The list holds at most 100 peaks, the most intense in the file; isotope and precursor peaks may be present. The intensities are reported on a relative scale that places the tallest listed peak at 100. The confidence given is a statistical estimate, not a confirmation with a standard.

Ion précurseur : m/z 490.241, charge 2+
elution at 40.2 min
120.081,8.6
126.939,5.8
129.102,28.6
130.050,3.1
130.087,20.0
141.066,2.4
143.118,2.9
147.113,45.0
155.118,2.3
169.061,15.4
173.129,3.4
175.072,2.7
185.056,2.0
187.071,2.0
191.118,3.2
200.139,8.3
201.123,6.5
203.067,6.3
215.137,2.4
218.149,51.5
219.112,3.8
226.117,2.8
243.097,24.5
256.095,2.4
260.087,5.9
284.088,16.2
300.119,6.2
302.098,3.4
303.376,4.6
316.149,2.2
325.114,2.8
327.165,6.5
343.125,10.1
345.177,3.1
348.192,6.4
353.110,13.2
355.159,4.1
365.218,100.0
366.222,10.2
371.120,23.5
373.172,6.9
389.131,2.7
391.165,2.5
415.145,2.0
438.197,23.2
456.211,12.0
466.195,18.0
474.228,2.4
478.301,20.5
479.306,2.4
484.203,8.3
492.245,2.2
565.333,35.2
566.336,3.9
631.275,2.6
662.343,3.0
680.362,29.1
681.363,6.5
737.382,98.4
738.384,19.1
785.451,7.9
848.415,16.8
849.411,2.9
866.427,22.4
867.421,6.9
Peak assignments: y1 147.11, y2 218.15, y3 365.22, y4 478.30, y5 565.33, y6 680.36, y7 737.38, y8 866.43, b2 243.10, b3 300.12, b4 415.15, y1-H2O 129.10, y1-NH3 130.09, y2-H2O 200.14, y2-NH3 201.12, y3-NH3 348.19, y6-H2O 662.34, y8-H2O 848.42, internal EG-H2O 169.06, internal DS-CO 175.07, internal DS-H2O 185.06, internal EG 187.07, internal FA-CO 191.12, internal DS 203.07, internal FA 219.11, internal GDS 260.09, internal EGD-H2O 284.09, internal EGD 302.10, internal DSI 316.15, internal GDSI 373.17, internal EGDS 389.13, F immonium 120.08, y3 13C 366.22, y4 13C 479.31, y5 13C 566.34, y6 13C 681.36, y7 13C 738.38
Rank 1: (ac)-AEGDSIFAK - almost certain
Monoisotopic mass: 978.4658 Da | Cleavages seen: 8 of 8 | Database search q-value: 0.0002 | Precursor neutral mass: 978.467 Da

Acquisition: Proteolysis: trypsin. Dissociation method: HCD.